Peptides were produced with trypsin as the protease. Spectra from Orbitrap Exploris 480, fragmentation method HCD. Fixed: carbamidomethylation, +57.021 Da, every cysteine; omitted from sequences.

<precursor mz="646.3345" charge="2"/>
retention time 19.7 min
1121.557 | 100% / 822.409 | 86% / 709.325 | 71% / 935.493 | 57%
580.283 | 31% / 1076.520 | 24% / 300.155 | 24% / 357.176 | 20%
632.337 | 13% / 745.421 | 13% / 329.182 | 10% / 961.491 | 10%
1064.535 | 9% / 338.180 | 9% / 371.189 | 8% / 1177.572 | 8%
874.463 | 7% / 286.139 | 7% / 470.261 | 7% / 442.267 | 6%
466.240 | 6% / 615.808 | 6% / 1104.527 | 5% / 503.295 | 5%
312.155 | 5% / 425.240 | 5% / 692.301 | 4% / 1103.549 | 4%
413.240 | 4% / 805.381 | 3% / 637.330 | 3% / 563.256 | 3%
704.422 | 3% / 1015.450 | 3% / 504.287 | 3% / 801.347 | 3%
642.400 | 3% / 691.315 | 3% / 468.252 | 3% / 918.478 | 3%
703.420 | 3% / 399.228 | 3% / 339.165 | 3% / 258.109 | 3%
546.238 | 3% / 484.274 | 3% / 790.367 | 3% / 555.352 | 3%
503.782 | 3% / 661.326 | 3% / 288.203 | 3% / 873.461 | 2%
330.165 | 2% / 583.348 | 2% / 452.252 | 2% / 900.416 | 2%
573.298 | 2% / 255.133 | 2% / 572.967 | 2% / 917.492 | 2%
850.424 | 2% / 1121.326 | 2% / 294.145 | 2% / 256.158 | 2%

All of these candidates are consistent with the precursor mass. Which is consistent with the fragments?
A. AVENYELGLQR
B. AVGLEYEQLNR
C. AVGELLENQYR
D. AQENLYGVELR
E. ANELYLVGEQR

Choice C (AVGELLENQYR).

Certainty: 99%
Marked peaks: y2 338.180, y3 466.240, y4 580.283, y5 709.325, y6 822.409, y7 935.493, y7(2+) 468.252, y8 1064.535, y9 1121.557, b4 357.176, b5 470.261, b6 583.348, y4-NH3 563.256, y5-H2O 691.315, y5-NH3 692.301, y6-NH3 805.381, y9-H2O 1103.549, y9-NH3 1104.527, b4-H2O 339.165, b5-H2O 452.252, a4 329.182, a5 442.267, a6 555.352, precursor-H2O(2+) 637.330, int. VGE 286.139, int. GEL 300.155, int. GELL 413.240